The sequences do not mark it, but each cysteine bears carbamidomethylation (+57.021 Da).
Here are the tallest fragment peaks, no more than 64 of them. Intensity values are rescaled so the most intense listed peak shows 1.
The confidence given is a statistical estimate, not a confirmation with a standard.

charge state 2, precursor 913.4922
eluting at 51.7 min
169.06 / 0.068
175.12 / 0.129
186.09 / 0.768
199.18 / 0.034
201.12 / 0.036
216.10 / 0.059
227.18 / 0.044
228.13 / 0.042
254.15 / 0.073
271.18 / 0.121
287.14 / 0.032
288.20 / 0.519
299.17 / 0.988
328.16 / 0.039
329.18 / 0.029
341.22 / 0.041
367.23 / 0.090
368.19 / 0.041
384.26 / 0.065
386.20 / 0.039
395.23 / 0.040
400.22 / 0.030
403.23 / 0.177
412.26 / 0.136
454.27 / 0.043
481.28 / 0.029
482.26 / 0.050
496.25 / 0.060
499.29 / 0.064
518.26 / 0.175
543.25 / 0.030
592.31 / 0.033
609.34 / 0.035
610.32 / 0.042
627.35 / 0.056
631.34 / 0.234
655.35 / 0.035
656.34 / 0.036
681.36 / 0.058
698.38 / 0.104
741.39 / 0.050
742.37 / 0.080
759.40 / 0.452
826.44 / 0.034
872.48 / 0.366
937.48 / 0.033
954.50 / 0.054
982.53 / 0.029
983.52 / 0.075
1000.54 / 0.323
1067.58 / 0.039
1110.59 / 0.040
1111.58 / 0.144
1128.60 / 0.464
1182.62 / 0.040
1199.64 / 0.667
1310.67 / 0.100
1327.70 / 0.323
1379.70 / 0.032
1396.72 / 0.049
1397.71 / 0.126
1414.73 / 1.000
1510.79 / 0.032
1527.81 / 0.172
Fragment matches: y1 +R = 175.12, y2 +L = 288.20, y3 +D = 403.23, y4 +D = 518.26, y5 +L = 631.34, y6 +Q = 759.40, y7 +I = 872.48, y8 +Q = 1000.54, y9 +Q = 1128.60, y10 +A = 1199.64, y11 +Q = 1327.70, y12 +S = 1414.73, y13 +L = 1527.81, b2 +AN = 186.09, b3 +L = 299.17, b4 +L = 412.26, b5 +S = 499.29, b6 +Q = 627.35, b7 +A = 698.38, b8 +Q = 826.44, b9 +Q = 954.50, b10 +I = 1067.58, y3-NH3 = 386.20, y6-H2O = 741.39, y6-NH3 = 742.37, y8-H2O = 982.53, y8-NH3 = 983.52, y9-H2O = 1110.59, y9-NH3 = 1111.58, y10-NH3 = 1182.62, y11-NH3 = 1310.67, y11-H2O(2+) = 655.35, y12-H2O = 1396.72, y12-NH3 = 1397.71, y13-NH3 = 1510.79, b2-NH3 = 169.06, b4-NH3 = 395.23, b5-H2O = 481.28, b5-NH3 = 482.26, b6-H2O = 609.34, b6-NH3 = 610.32, b7-NH3 = 681.36, b9-NH3 = 937.48, a3 = 271.18, a4 = 384.26, int. LL-CO = 199.18, int. LS = 201.12, int. SQ = 216.10, int. LL = 227.18, int. NL = 228.13, int. SQA = 287.14, int. QAQ = 328.16, int. LSQ = 329.18, int. NLL = 341.22, int. LSQA = 400.22
Candidates, best first:
* ANLLSQAQQIQLDDLR (almost certain)
PTMs: none
Elemental formula: C77H132N24O27
Explained intensity: 95%
Protein match: Methylthioribose-1-phosphate isomerase (mtnA, P74497)
Organism: Synechocystis sp.
Observed mass: 1824.970 Da

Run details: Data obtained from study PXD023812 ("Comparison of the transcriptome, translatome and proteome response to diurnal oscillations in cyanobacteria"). Taxonomy: Synechocystis sp. PCC 6803 substr. GT-I. Recorded for this sample: strain: PCC 6803 substrain GT-I; material: cells; medium: BG-11; setting: turbidostat photobioreactor, artificial day-night light regime, 7% CO2. Protease used: trypsin. Spectra were acquired by HCD fragmentation; the instrument was Q Exactive HF.